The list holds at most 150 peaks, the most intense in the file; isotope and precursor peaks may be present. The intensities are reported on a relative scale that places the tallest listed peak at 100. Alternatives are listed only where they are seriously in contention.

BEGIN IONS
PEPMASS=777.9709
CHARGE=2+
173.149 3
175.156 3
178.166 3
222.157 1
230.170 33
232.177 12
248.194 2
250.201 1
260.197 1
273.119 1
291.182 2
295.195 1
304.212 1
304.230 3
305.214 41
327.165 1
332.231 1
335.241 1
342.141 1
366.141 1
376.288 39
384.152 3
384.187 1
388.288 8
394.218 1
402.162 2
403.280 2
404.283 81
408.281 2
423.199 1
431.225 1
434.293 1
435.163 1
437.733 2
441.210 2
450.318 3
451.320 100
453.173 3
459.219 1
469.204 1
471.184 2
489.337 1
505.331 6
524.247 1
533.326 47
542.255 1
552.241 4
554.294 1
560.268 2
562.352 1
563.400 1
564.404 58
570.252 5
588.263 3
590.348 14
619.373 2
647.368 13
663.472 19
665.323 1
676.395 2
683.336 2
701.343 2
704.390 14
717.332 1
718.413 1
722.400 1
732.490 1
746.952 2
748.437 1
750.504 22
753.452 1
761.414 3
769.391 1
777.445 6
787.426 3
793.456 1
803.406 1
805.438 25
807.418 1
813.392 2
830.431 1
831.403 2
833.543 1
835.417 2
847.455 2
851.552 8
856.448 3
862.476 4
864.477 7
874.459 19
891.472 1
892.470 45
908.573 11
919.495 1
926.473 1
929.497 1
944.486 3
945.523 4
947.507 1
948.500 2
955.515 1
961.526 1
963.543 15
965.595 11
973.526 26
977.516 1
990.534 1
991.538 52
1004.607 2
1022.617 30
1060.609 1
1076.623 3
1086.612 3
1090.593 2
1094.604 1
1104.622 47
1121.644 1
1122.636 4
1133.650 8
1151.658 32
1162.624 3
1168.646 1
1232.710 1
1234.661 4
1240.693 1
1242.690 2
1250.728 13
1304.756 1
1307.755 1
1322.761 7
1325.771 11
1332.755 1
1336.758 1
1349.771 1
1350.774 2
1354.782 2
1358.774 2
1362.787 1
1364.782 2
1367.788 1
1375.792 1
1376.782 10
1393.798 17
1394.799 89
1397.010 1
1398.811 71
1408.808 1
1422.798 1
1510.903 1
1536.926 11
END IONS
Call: [TMTpro]-VEGGGTSVIK[TMTpro]
Confidence in the match: 99%
Modifications: a TMTpro tag on the N-terminus and a TMTpro tag on K10 | Calculated monoisotopic mass: 1553.9274 Da | Mass error: -0.1 ppm | Share of listed intensity explained: 64% | Backbone bonds with an ion: 9 of 9 | From protein: Syndecan-1 (Sdc1, P18828) | Location: 181-190 | Organism: Mus musculus | Neutral mass: 1553.927 Da
Marked peaks: int GGGT = 273.119, tag ion = 305.214, a1 = 376.288, b1 = 404.283, y1-NH3 = 434.293, y1 = 451.320, a2 = 505.331, b2 = 533.326, a3 = 562.352, y2 = 564.404, b3 = 590.348, a4 = 619.373, b4 = 647.368, y3 = 663.472, a5 = 676.395, b5 = 704.390, y4-H2O = 732.490, y4 = 750.504, a6 = 777.445, b6-H2O = 787.426, b6 = 805.438, y5-H2O = 833.543, y5 = 851.552, a7 = 864.477, b7-H2O = 874.459, b7 = 892.470, y6 = 908.573, a8 = 963.543, y7 = 965.595, b8-H2O = 973.526, b8 = 991.538, y8-H2O = 1004.607, y8 = 1022.617, a9 = 1076.623, b9-H2O = 1086.612, b9 = 1104.622, y9-H2O = 1133.650, y9 = 1151.658

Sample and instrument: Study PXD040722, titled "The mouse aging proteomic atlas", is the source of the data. The origin of the sample is Mus musculus. Experimental condition: strain: C57BL/6J; genotype: wild type; mixed in run: ages 6, 15, 24 and 30 months. Digestion protease: trypsin. Measurements were performed with Orbitrap Fusion Lumos as the instrument.